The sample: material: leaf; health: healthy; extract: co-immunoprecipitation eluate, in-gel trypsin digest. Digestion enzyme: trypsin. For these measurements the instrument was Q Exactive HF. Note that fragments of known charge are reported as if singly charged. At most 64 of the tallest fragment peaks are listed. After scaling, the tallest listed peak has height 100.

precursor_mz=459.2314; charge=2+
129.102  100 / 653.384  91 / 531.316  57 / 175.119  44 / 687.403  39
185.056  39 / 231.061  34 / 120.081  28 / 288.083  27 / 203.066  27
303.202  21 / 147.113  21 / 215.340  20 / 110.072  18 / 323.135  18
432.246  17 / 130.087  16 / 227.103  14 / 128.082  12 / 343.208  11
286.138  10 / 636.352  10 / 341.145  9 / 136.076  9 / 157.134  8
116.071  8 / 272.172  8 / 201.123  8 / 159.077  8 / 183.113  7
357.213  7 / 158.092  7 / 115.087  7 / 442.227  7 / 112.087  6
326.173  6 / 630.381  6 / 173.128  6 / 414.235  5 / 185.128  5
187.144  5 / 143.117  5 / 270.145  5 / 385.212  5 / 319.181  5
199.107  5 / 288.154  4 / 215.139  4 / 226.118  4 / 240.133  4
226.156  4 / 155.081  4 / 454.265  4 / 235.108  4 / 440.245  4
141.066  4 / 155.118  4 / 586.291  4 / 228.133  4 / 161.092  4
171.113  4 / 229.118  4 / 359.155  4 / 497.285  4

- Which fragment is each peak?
  147.113	y1
303.202	y3
432.246	y4
531.316	y5
630.381	y6
687.403	y7
231.061	b2
288.083	b3
129.102	y1-H2O
130.087	y1-NH3
414.235	y4-H2O
203.066	a2
286.138	internal-VEG

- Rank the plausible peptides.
  - DDGVVEGVK 99%